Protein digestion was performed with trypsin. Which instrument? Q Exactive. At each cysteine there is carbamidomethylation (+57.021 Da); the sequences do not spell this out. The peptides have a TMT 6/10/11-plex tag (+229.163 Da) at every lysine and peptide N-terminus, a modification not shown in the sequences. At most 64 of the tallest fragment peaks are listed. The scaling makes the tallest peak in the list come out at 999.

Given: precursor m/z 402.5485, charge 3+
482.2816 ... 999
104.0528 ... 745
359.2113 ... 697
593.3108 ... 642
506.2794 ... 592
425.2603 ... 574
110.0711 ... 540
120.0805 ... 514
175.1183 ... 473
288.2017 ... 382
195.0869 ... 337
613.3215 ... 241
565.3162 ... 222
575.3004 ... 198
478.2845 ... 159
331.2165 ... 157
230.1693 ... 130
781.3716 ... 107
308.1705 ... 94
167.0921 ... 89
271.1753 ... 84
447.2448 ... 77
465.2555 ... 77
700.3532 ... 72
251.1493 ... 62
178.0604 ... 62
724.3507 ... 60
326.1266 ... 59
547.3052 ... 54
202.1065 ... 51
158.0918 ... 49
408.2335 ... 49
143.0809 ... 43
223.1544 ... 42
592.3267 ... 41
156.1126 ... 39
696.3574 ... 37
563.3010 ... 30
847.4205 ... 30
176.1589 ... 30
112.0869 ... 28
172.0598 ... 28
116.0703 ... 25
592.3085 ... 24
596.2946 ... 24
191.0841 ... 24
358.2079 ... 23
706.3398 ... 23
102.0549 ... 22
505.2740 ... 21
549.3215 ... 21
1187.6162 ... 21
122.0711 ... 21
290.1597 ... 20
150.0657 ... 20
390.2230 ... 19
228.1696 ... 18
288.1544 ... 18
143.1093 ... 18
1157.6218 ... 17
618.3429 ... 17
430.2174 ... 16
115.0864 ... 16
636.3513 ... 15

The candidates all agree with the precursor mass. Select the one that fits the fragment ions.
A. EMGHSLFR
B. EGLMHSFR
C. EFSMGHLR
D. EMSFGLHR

C fits best. b and y ions matched in the spectrum: 3 for A, 3 for B, 12 for C and 7 for D.

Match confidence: 99%
Peak labels: 102.0549 = imm(E), 104.0528 = imm(M), 110.0711 = imm(H), 112.0869 = imm(R-NH3), 120.0805 = imm(F), 158.0918 = y1-NH3, 167.0921 = int GH-CO, 175.1183 = y1, 195.0869 = int GH, 223.1544 = int HL-CO, 230.1693 = intact tag, 251.1493 = int HL, 271.1753 = y2-NH3, 288.2017 = y2, 308.1705 = int GHL, 326.1266 = int MGH, 331.2165 = a1, 359.2113 = b1, 408.2335 = y3-NH3, 425.2603 = y3, 465.2555 = y4-NH3, 478.2845 = a2, 482.2816 = y4, 506.2794 = b2, 565.3162 = a3, 575.3004 = b3-H2O, 593.3108 = b3, 596.2946 = y5-NH3, 613.3215 = y5, 696.3574 = a4, 700.3532 = y6, 706.3398 = b4-H2O, 724.3507 = b4, 781.3716 = b5, 847.4205 = y7